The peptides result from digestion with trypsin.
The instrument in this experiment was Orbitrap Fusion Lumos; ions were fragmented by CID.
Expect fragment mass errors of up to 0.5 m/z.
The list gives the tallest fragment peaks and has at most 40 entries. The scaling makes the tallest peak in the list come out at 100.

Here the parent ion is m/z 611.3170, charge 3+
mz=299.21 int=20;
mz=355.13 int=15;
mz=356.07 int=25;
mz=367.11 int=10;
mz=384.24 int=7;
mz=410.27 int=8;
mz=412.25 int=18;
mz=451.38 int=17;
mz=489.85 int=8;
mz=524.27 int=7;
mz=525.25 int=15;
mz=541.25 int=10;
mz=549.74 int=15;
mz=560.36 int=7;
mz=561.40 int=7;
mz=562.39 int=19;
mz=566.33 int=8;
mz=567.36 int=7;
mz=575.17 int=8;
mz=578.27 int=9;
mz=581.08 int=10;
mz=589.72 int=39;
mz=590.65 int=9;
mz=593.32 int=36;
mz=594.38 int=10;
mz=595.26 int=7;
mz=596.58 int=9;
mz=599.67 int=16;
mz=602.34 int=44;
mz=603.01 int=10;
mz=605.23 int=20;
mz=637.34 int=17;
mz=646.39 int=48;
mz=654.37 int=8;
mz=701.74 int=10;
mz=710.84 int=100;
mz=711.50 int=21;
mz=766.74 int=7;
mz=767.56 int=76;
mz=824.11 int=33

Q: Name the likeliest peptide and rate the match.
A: ANLIELEDDSHSGK[+304.2071]
Confidence in the match: 99%

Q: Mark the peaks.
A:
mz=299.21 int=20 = b3;
mz=355.13 int=15 = n/a;
mz=356.07 int=25 = n/a;
mz=367.11 int=10 = n/a;
mz=384.24 int=7 = a4;
mz=410.27 int=8 = y5++;
mz=412.25 int=18 = b4;
mz=451.38 int=17 = y1;
mz=489.85 int=8 = n/a;
mz=524.27 int=7 = b5-NH3;
mz=525.25 int=15 = y7++;
mz=541.25 int=10 = b5;
mz=549.74 int=15 = n/a;
mz=560.36 int=7 = n/a;
mz=561.40 int=7 = n/a;
mz=562.39 int=19 = n/a;
mz=566.33 int=8 = n/a;
mz=567.36 int=7 = n/a;
mz=575.17 int=8 = n/a;
mz=578.27 int=9 = y3-NH3;
mz=581.08 int=10 = n/a;
mz=589.72 int=39 = y8++;
mz=590.65 int=9 = n/a;
mz=593.32 int=36 = n/a;
mz=594.38 int=10 = n/a;
mz=595.26 int=7 = n/a;
mz=596.58 int=9 = n/a;
mz=599.67 int=16 = n/a;
mz=602.34 int=44 = n/a;
mz=603.01 int=10 = n/a;
mz=605.23 int=20 = n/a;
mz=637.34 int=17 = b6-NH3 or y9-H2O++;
mz=646.39 int=48 = y9++;
mz=654.37 int=8 = b6;
mz=701.74 int=10 = n/a;
mz=710.84 int=100 = y10++;
mz=711.50 int=21 = n/a;
mz=766.74 int=7 = n/a;
mz=767.56 int=76 = y11++;
mz=824.11 int=33 = y12++

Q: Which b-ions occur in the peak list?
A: b3, b4, b5 and b6.

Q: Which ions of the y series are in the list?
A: y1, y5, y7, y8, y9, y10, y11 and y12.

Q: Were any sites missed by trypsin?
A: There are none.